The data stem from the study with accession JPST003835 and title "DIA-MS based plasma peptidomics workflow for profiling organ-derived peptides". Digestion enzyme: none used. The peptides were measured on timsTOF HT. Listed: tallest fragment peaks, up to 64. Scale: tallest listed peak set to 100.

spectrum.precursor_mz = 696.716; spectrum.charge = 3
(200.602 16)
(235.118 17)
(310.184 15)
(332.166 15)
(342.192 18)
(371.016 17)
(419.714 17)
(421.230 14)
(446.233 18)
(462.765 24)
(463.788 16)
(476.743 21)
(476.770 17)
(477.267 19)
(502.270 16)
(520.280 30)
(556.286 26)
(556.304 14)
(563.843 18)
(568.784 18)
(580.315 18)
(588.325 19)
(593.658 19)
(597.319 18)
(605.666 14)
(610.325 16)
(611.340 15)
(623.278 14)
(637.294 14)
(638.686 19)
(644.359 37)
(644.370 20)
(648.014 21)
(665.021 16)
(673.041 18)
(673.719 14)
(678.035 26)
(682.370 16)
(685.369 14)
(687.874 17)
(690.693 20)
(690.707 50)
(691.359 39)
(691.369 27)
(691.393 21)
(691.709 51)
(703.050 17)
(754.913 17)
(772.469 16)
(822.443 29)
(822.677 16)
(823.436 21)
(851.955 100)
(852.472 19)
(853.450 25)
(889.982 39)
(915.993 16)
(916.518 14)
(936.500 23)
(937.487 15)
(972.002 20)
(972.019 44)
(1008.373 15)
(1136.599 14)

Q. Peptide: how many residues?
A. Number of residues: 19.

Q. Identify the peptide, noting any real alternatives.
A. ASVKGHTTGLSLNNERLYK [near certain, 99%]

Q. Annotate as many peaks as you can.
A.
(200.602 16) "?"
(235.118 17) "?"
(310.184 15) "?"
(332.166 15) "?"
(342.192 18) "?"
(371.016 17) "?"
(419.714 17) "?"
(421.230 14) "?"
(446.233 18) "?"
(462.765 24) "?"
(463.788 16) "?"
(476.743 21) "?"
(476.770 17) "b(10)^2"
(477.267 19) "b(10)^2 13C"
(502.270 16) "?"
(520.280 30) "b(11)^2"
(556.286 26) "?"
(556.304 14) "?"
(563.843 18) "?"
(568.784 18) "?"
(580.315 18) "b(6)"
(588.325 19) "?"
(593.658 19) "?"
(597.319 18) "?"
(605.666 14) "?"
(610.325 16) "?"
(611.340 15) "?"
(623.278 14) "?"
(637.294 14) "?"
(638.686 19) "?"
(644.359 37) "?"
(644.370 20) "?"
(648.014 21) "?"
(665.021 16) "?"
(673.041 18) "?"
(673.719 14) "?"
(678.035 26) "?"
(682.370 16) "?"
(685.369 14) "?"
(687.874 17) "?"
(690.693 20) "?"
(690.707 50) "parent-H2O^3"
(691.359 39) "?"
(691.369 27) "y(5)-NH3"
(691.393 21) "?"
(691.709 51) "?"
(703.050 17) "?"
(754.913 17) "y(13)^2"
(772.469 16) "?"
(822.443 29) "y(6)"
(822.677 16) "?"
(823.436 21) "y(14)^2"
(851.955 100) "y(15)^2"
(852.472 19) "?"
(853.450 25) "?"
(889.982 39) "b(17)^2"
(915.993 16) "y(16)^2"
(916.518 14) "?"
(936.500 23) "y(7)"
(937.487 15) "?"
(972.002 20) "?"
(972.019 44) "?"
(1008.373 15) "?"
(1136.599 14) "y(9)"

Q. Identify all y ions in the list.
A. y6, y7, y9, y13, y14, y15 and y16.

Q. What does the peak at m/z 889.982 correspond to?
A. m/z 889.982 = b(17)^2; the first 17 residues (ASVKGHTTGLSLNNERL), charge 2+.